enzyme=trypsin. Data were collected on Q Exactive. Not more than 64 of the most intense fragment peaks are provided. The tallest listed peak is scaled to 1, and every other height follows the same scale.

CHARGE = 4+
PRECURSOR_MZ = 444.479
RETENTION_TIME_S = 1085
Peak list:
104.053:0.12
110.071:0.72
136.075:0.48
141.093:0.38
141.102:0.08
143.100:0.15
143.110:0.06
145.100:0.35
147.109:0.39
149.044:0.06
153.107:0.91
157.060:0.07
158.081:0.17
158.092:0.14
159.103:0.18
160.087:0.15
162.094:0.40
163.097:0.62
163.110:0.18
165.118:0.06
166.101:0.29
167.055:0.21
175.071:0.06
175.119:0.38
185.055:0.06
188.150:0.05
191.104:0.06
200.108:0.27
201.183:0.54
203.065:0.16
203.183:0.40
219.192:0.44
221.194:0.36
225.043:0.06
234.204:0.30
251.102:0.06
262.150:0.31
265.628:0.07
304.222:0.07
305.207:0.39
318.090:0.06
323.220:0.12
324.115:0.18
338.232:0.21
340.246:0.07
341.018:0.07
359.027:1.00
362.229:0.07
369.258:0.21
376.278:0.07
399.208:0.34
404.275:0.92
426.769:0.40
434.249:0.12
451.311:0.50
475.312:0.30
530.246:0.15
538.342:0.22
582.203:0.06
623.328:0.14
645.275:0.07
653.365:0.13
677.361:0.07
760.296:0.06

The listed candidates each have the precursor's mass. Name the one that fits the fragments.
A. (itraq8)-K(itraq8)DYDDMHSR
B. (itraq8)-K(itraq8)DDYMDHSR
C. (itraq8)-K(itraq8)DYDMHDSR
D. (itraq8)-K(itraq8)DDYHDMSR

A, i.e. (itraq8)-K(itraq8)DYDDMHSR. Ion matches (b and y): 11 for A, 7 for B, 6 for C and 5 for D.

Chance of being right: 99%
Assignments: 104.053 -> M immonium | 110.071 -> H immonium | 136.075 -> Y immonium | 158.092 -> y1-NH3+ | 175.119 -> y1+ | 191.104 -> y3-H2O++ | 200.108 -> y3++ | 262.150 -> y2+ | 265.628 -> y4++ | 369.258 -> b1++ | 399.208 -> y3+ | 426.769 -> b2++ | 530.246 -> y4+ | 623.328 -> b5++ | 645.275 -> y5+ | 760.296 -> y6+